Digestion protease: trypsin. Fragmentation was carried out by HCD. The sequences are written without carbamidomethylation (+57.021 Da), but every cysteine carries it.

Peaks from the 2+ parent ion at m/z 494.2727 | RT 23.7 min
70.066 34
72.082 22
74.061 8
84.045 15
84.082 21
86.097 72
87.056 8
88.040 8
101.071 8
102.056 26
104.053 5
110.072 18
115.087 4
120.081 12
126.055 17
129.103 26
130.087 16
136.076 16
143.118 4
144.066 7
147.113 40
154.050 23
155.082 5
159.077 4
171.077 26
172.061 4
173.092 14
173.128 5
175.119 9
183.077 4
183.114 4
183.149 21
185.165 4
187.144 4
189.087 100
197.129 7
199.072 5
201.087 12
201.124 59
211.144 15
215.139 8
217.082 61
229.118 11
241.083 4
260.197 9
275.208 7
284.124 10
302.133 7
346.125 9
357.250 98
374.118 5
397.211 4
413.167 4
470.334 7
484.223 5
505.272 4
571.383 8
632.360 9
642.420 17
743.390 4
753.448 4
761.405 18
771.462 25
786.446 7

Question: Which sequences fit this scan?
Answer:
#1 SEEATIPIK | secure, 99%

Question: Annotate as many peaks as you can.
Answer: y1 147.113, y2 260.197, y3 357.250, y4 470.334, y5 571.383, y6 642.420, y7 771.462, b2 217.082, b3 346.125, y1-H2O 129.103, y1-NH3 130.087, y7-H2O 753.448, b2-H2O 199.072, a2 189.087, int(AT-H2O) 155.082, int(AT) 173.092, int(EA-H2O) 183.077, int(IP-CO) 183.149, int(TI-CO) 187.144, int(TI-H2O) 197.129, int(EA) 201.087, int(IP) 211.144, int(TI) 215.139, int(EAT-H2O) 284.124, int(EAT) 302.133, immonium P 70.066, immonium T 74.061, immonium E-H2O 84.045, immonium K-NH3 84.082, immonium L/I 86.097, immonium E 102.056

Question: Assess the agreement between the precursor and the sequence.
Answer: The computed m/z is 494.2715; the error is therefore +2.4 ppm.

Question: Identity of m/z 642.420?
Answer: The peak at m/z 642.420 comes from y6, that is, the last 6 residues (ATIPIK), charge 1+.

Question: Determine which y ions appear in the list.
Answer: y1, y2, y3, y4, y5, y6 and y7.

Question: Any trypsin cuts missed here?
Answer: No site was missed.